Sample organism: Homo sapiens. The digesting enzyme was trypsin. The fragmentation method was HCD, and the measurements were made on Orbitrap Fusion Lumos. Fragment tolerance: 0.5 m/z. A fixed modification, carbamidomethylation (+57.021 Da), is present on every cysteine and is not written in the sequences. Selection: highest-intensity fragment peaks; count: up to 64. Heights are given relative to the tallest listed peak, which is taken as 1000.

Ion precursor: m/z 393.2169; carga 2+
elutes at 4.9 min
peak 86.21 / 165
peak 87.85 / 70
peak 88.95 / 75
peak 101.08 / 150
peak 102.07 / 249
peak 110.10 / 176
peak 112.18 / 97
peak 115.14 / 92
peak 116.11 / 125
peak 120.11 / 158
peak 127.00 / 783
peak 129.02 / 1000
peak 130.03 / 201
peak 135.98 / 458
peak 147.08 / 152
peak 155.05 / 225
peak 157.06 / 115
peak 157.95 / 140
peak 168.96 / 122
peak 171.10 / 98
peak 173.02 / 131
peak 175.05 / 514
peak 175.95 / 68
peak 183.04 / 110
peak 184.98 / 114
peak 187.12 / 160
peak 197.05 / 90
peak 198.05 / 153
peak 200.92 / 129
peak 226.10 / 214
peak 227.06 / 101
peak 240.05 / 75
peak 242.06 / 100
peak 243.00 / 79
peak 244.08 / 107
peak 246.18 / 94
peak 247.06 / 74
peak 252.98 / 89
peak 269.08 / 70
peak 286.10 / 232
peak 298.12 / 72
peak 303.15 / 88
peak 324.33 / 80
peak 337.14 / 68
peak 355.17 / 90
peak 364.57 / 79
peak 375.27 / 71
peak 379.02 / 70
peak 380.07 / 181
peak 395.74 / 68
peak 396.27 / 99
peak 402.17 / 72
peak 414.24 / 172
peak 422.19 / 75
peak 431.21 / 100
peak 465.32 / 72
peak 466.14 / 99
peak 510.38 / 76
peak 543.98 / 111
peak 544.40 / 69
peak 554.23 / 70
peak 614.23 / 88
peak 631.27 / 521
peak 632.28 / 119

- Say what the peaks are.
  86.21: imm. L/I, 127.00: a2, 155.05: b2, 157.06: y1-H2O, 175.05: y1, 242.06: b3, 286.10: y2-NH3, 303.15: y2, 337.14: b4-H2O, 355.17: b4, 431.21: y3, 465.32: b5-H2O, 466.14: b5-NH3, 544.40: y4, 631.27: y5, 632.28: y5 isotope

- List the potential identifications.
  GPSLQQR
Confidence in the match: near certain, 98%

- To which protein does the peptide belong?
  Uveal autoantigen with coiled-coil domains and ankyrin repeats (UACA, Q9BZF9), residues 269 to 275.

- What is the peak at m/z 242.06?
  The m/z 242.06 peak is b3, meaning the first 3 residues (GPS), charge 1+.